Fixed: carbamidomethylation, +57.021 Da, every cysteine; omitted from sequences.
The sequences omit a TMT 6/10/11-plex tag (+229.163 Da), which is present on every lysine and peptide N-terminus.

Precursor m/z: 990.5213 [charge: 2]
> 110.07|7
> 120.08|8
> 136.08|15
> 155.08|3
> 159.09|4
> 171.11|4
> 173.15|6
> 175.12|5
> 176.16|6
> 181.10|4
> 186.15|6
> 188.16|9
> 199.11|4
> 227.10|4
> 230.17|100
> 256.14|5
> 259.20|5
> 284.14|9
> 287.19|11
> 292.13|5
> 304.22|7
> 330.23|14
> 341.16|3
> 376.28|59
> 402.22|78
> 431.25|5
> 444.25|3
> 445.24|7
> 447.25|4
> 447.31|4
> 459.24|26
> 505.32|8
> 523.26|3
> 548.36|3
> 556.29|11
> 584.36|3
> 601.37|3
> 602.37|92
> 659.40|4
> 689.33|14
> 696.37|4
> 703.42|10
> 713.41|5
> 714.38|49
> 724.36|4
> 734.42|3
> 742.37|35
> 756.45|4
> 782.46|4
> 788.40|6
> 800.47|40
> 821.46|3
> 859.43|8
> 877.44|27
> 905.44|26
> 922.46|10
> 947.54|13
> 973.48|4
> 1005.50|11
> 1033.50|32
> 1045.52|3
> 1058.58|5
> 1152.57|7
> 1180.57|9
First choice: GDGPWYQFPTPEK
Confidence: 99%
Mods: only the fixed ones; Error: +4.3 ppm; Share of listed intensity explained: 83%; Bonds covered: 12 of 12; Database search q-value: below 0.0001; Protein match: NADH dehydrogenase [ubiquinone] 1 beta subcomplex subunit 5, mitochondrial (Ndufb5, Q9CQH3); Protein positions: 164-176; Measured neutral mass: 1979.028 Da; Order not shown by the fragments: none
Peak assignments: 376.28 y1, 505.32 y2, 602.37 y3, 703.42 y4, 800.47 y5, 947.54 y6, 287.19 b1, 402.22 b2, 459.24 b3, 556.29 b4, 742.37 b5, 905.44 b6, 1033.50 b7, 1180.57 b8, 584.36 y3-H2O, 782.46 y5-H2O, 1058.58 y7-NH3, 724.36 b5-H2O, 259.20 a1, 431.25 a3, 714.38 a5, 877.44 a6, 1005.50 a7, 1152.57 a8, 155.08 int. GP, 171.11 int. PT-CO, 181.10 int. PT-H2O, 199.11 int. PT, 227.10 int. PE, 256.14 int. PW-CO, 284.14 int. PW, 292.13 int. YQ, 341.16 int. GPW, 120.08 Imm-F, 136.08 Imm-Y, 159.09 Imm-W, 230.17 whole tag

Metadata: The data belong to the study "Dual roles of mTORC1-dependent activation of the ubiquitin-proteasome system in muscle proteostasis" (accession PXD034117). The sample originates from Mus musculus. Sample conditions: material: skeletal muscle. Proteins were cut into peptides with trypsin. Instrument | Q Exactive HF.